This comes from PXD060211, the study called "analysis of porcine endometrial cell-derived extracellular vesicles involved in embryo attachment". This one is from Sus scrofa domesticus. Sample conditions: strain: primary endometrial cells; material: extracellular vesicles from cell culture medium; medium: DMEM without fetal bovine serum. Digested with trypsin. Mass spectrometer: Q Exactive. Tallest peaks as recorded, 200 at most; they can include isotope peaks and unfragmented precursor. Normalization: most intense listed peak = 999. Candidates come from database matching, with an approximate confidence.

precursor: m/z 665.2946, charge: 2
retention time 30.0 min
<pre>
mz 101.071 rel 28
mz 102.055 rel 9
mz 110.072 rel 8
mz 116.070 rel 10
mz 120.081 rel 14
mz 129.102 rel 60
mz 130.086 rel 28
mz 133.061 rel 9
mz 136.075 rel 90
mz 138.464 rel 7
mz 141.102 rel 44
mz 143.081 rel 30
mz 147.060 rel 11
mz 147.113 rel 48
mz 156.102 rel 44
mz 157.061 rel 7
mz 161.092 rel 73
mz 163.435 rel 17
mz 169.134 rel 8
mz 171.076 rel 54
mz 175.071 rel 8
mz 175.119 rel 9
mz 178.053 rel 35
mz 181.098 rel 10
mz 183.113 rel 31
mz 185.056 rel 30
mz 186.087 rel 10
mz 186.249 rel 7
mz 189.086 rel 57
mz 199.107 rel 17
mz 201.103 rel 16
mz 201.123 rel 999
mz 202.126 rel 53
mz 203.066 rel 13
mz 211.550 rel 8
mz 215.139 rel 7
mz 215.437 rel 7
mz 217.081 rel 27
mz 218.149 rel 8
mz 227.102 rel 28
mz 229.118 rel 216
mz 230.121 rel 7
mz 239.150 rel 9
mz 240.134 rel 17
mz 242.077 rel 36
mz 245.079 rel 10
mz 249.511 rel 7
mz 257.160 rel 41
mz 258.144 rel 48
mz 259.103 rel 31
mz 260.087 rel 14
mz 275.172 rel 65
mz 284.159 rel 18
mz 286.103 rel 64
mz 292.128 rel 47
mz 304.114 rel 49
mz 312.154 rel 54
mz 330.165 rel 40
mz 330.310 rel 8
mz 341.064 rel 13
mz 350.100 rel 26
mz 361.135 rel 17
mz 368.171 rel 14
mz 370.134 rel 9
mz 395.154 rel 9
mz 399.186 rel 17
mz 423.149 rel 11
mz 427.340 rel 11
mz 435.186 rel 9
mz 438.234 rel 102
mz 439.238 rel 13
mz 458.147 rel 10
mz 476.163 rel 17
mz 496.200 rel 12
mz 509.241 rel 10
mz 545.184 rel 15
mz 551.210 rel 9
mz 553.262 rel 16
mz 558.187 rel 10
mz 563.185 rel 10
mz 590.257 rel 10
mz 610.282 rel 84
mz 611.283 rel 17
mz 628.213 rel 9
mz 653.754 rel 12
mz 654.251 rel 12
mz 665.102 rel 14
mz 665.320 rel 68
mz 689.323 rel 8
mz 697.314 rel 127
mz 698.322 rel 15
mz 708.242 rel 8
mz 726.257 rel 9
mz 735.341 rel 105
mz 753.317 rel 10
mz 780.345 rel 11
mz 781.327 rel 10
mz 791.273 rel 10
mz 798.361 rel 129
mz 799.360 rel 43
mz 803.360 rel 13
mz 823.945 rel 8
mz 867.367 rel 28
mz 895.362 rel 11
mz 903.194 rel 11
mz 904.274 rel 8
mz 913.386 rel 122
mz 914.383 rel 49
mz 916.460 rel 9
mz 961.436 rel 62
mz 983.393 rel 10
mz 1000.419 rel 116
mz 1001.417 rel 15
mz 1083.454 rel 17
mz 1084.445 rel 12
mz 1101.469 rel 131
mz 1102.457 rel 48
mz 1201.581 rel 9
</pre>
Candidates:
1. DITSDTSGDYQK [near certain, 99%]
Theoretical neutral mass: 1328.5732 Da
Explained intensity: 74%
Backbone bonds with an ion: 10 of 11
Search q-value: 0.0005
Observed mass: 1328.575 Da
Ion assignments:
mz,ion
101.071,Q immonium
129.102,y1-18
130.086,y1-17
136.075,Y immonium
147.113,y1
161.092,int TS-28
171.076,int TS-18
175.071,int SD-28
185.056,int SD-18
189.086,int TS
201.123,a2
202.126,a2 M+1
203.066,int SD
215.139,int IT
217.081,int DT
229.118,b2
230.121,b2 M+1
242.077,int SGD-18
257.160,y2-18
258.144,y2-17
260.087,int SGD
275.172,y2
286.103,int TSD-18
292.128,int YQ
304.114,int TSD
312.154,b3-18
330.165,b3
361.135,int DTSG
399.186,b4-18
423.149,int SGDY
438.234,y3
439.238,y3 M+1
553.262,y4
610.282,y5
611.283,y5 M+1
697.314,y6
698.322,y6 M+1
780.345,y7-18
781.327,y7-17
798.361,y7
799.360,y7 M+1
913.386,y8
914.383,y8 M+1
983.393,y9-17
1000.419,y9
1001.417,y9 M+1
1083.454,y10-18
1101.469,y10